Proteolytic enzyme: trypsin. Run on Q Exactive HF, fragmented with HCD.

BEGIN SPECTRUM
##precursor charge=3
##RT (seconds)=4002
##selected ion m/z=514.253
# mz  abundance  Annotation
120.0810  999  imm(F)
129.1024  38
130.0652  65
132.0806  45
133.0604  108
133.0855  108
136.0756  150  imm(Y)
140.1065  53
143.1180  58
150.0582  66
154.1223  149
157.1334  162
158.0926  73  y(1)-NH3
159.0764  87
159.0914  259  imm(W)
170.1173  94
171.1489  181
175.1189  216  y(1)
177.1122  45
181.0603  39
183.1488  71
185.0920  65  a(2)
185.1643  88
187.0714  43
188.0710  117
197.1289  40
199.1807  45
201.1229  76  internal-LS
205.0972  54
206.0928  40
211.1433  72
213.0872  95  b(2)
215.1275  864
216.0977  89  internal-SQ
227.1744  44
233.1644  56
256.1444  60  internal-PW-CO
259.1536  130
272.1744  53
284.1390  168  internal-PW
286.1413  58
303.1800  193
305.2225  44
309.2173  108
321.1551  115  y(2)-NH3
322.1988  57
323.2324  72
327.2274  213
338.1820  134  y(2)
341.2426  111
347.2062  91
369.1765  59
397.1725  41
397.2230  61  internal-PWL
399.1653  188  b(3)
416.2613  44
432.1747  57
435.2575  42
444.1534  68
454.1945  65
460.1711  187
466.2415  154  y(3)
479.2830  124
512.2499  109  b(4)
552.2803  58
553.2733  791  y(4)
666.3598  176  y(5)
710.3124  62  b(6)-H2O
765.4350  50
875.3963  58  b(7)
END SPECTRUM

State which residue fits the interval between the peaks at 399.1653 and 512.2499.
The residue matching the gap of 113.0846 is leucine or isoleucine (L/I), residue mass 113.0841.

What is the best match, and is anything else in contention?
DPWLSEFLSQYR
Assignment confidence: very high
Other possibilities: n/a

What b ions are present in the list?
b2, b3, b4 and b7.

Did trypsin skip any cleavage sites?
No site was missed.

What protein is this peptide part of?
Peroxisomal bifunctional enzyme (Ehhadh, Q9DBM2), residues 588 to 599.